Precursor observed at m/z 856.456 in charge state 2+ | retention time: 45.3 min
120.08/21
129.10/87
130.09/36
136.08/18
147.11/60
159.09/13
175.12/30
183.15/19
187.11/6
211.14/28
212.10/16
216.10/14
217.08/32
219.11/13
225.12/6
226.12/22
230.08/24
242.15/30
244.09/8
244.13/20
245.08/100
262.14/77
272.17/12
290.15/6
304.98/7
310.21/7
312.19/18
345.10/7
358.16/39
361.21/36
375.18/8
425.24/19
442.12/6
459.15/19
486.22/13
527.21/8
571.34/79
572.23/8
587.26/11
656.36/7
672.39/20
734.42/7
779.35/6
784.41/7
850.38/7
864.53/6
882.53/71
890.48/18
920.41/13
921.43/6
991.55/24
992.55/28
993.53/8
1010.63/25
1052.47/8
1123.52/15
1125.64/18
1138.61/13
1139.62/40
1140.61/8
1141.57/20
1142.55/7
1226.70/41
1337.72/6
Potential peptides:
1) N[Deamidated]ELQTDKPITPLVDK (0.98)
PTMs: deamidation on N1; Calculated monoisotopic mass: 1710.9040 Da; Explained intensity: 63%; Bond coverage: 10 of 14; Measured neutral mass: 1710.897 Da; Order not shown by the fragments: N1-E2, D6-K7, P8-I9, P11-L12
Fragment assignments:
ion	m/z
y1-H2O+	129.10
y1-NH3+	130.09
y1+	147.11
internal-PI-CO	183.15
internal-PI	211.14
a2+	217.08
internal-LQ	242.15
y2-H2O+	244.13
b2+	245.08
y2+	262.14
internal-PLV	310.21
internal-PIT	312.19
b3+	358.16
y3+	361.21
internal-PLVD	425.24
b4+	486.22
y5+	571.34
y6+	672.39
y13++	734.42
y8+	882.53
y10+	1125.64
b10+	1141.57
y11+	1226.70
y12-NH3+	1337.72

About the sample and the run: The sample under study is from Mus musculus. Conditions of this sample: material: male germ cells; time: round spermatids; fraction: fraction 1. For digestion, trypsin was used. Instrument and fragmentation method: Q Exactive HF, HCD.